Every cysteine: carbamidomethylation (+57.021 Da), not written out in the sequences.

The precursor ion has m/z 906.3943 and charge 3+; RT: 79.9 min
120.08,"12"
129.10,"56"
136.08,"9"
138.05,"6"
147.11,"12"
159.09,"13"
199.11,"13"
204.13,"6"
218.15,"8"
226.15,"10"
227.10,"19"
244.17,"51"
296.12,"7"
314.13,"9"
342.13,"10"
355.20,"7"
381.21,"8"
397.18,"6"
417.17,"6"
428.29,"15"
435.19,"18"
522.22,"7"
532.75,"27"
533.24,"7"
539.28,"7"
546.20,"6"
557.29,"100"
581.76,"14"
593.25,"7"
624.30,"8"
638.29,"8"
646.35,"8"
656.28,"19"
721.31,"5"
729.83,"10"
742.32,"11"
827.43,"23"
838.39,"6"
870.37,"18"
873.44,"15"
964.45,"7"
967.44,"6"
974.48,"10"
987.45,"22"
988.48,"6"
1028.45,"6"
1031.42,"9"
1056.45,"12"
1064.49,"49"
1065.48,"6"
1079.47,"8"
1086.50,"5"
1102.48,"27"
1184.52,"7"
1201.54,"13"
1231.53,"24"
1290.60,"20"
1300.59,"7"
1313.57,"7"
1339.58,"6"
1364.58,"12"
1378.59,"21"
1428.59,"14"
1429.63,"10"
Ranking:
1) (fo)-YKDSAQKDDM(ox)IFEDCGNVPSEPK 85%
Mods: formylation on the N-terminus and oxidation on M10 | Precursor mass error: -0.8 ppm | Share of listed intensity explained: 54% | Source protein: Sodium/potassium-transporting ATPase subunit beta-1 (Atp1b1, P14094) | Protein positions: 112-134 | Protein's organism: Mus musculus | Precursor neutral mass: 2716.161 Da
What each peak is: 120.08 is F immonium | 129.10 is y_1-H2O+ | 136.08 is Y immonium | 147.11 is y_1+ | 199.11 is internal EP-CO | 226.15 is y_2-H2O+ | 227.10 is internal EP | 244.17 is y_2+ | 296.12 is internal PSE-H2O | 314.13 is internal PSE | 355.20 is y_3-H2O+ | 417.17 is b_3-H2O+ | 435.19 is b_3+ | 522.22 is b_4+ | 539.28 is y_5-H2O+ | 557.29 is y_5+ | 593.25 is b_5+ | 721.31 is b_6+ | 827.43 is y_8+ | 964.45 is b_8+ | 987.45 is y_9+ | 1031.42 is b_17++ | 1079.47 is b_9+ | 1102.48 is y_10+ | 1231.53 is y_11+ | 1339.58 is b_11+ | 1378.59 is y_12+

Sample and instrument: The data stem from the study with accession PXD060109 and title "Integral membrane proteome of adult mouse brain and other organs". Organism of origin: Mus musculus. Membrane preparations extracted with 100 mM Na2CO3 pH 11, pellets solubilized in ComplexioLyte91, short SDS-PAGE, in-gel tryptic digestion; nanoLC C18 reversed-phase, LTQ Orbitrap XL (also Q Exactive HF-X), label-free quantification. Recorded for this sample: genotype: wild type; material: forebrain; extract: integral membrane fraction (carbonate-extracted); time: adult. Proteins were cut into peptides with trypsin.